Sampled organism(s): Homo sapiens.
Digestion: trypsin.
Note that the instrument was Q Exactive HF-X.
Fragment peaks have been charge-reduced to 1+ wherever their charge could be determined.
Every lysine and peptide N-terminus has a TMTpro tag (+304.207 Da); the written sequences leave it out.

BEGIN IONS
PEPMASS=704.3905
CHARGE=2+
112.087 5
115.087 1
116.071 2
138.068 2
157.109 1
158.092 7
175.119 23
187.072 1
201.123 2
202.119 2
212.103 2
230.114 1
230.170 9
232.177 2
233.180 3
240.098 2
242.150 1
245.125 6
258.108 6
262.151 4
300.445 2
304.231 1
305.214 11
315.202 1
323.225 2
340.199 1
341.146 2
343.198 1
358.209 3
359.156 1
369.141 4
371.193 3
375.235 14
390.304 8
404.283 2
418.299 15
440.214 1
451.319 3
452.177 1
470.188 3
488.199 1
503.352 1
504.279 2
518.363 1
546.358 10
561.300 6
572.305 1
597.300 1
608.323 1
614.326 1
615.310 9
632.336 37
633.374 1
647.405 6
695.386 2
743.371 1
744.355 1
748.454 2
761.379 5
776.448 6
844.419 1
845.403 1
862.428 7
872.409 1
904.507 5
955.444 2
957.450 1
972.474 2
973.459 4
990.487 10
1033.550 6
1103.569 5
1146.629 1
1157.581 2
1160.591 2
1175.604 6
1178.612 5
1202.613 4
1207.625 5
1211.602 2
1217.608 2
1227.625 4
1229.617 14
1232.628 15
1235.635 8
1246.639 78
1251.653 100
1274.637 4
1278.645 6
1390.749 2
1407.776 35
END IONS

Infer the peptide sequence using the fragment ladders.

From precursor m/z 704.3905 and charge 2+, the neutral mass comes to 1406.766 Da.

y series, read from the C-terminus, starting from water plus a proton (19.018):
y1 175.119: +156.101 = R
y2 262.151: +87.032 = S
y3 375.235: +113.084 = L/I
y4 504.279: +129.044 = E
y5 561.300: +57.021 = G
y6 632.336: +71.036 = A
y7 761.379: +129.043 = E
y8 862.428: +101.049 = T
y9 990.487: +128.059 = Q
The last y ion falls 417.29 short of MH+, which corresponds to L/I with the terminal +304.21

b-ion ladder, read starting at the N-terminus, from a single proton (1.007):
b1 418.299: +417.292 = L/I with the terminal +304.21
b2 546.358: +128.059 = Q
b3 647.405: +101.047 = T
b4 776.448: +129.043 = E
b(n) 904.507: +128.059 = a gap that could be Q, or A + G
b(n) 1033.550: +129.043 = E
b(n) 1146.629: +113.079 = L/I
From the last b ion to the whole peptide (MH+, less water): 243.13 = a gap that could be R + S

Match: LQTEAGELSR, calculated mass 1406.769 Da. These steps cannot tell L from I.

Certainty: very high
Labelled peaks: 632.336 y6, 1407.776 p, 175.119 y1, 418.299 b1, 375.235 y3, 305.214 cleaved tag, 990.487 y9, 546.358 b2, 615.310 y6-NH3, 390.304 a1, 862.428 y8, 158.092 y1-NH3, 1033.550 b7, 258.108 EAG internal, 245.125 y2-NH3, 561.300 y5, 776.448 b4, 647.405 b3, 112.087 immonium R-NH3, 761.379 y7, 904.507 b6, 973.459 y9-NH3, 262.151 y2, 371.193 AGEL internal, 358.209 y3-NH3, 972.474 y9-H2O, 240.098 EAG-H2O internal, 748.454 a4, 341.146 QTE-H2O internal, 504.279 y4, 695.386 p-H2O 2+, 359.156 QTE internal, 614.326 y6-H2O, 743.371 y7-H2O, 157.109 y1-H2O, 1146.629 b8, 845.403 y8-NH3, 518.363 a2, 844.419 y8-H2O, 744.355 y7-NH3